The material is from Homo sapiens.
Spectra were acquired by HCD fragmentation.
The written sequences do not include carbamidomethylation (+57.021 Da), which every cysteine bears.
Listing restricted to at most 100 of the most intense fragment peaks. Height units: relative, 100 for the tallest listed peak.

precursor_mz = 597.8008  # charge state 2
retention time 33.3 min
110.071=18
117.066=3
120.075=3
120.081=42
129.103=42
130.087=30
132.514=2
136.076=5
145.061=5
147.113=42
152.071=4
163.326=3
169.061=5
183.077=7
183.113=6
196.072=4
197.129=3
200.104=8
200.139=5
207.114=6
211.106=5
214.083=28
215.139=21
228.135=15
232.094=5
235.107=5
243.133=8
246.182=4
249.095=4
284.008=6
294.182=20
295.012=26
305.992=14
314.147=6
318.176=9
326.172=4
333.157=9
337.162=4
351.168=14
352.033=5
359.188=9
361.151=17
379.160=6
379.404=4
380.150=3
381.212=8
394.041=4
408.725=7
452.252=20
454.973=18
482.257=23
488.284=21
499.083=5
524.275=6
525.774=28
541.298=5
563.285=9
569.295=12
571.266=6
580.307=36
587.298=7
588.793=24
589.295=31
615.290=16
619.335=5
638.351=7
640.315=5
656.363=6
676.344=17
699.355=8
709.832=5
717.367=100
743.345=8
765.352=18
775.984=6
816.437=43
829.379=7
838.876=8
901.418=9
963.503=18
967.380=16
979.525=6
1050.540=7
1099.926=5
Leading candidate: GSSFVHQASFK
Chance of being right: 99%
Competing matches: -
Chemical formula: C54H79N15O16 | Calculated mass: 1193.5829 Da | Explained intensity: 66% | Precursor neutral mass: 1193.587 Da | Order not fixed by the main ion series: none
Explained peaks: imm(H) (110.07), a2 (117.07), imm(F) (120.08), y1-18 (129.10), y1-17 (130.09), b2 (145.06), y1 (147.11), QA internal (200.10), SF-28 internal (207.11), b3-18 (214.08), b3 (232.09), SF internal (235.11), y2 (294.18), HQA internal (337.16), a4 (351.17), y6^2 (359.19), b4-18 (361.15), b4 (379.16), y3 (381.21), y7^2 (408.73), y4 (452.25), y8^2 (482.26), y9^2 (525.77), y5-17 (563.29), y10^2 (569.30), y5 (580.31), a6 (587.30), parent-18^2 (588.79), parent-18^2 iso1 (589.30), b6 (615.29), y6-18 (699.36), y6 (717.37), b7 (743.35), y7 (816.44), b9 (901.42), y8 (963.50), y9 (1050.54)